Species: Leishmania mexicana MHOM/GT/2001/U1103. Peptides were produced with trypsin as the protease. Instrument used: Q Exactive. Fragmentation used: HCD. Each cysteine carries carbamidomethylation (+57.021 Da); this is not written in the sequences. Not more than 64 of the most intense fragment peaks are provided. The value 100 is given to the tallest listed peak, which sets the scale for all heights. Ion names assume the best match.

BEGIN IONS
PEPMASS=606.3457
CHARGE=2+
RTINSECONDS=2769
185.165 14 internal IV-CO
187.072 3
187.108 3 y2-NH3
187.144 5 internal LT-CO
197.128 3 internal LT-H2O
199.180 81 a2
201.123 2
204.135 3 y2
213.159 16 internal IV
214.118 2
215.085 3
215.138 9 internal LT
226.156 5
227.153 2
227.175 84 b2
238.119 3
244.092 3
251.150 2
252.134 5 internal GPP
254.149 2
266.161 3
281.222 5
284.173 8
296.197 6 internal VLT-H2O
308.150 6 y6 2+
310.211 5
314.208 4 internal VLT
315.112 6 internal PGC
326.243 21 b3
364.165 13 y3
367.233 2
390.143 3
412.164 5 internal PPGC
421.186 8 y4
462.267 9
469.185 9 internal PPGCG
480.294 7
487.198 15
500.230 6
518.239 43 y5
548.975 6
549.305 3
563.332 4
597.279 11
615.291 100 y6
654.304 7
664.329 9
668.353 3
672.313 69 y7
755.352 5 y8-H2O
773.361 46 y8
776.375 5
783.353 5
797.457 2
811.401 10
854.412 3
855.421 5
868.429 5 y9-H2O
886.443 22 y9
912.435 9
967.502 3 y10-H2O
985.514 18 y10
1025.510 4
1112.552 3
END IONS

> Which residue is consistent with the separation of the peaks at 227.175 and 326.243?
The gap equals 99.068 and corresponds to valine (V), which has a residue mass of 99.068.

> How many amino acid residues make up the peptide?
Its length is 12 residues.

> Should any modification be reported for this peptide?
No.

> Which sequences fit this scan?
LIVLTGPPGCGK
Match confidence: 99%
Runners-up: none

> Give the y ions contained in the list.
y2, y3, y4, y5, y6, y7, y8, y9 and y10.

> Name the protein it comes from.
Adenylate kinase (LMXM_23_1690, E9AWG6), residues 74 to 85.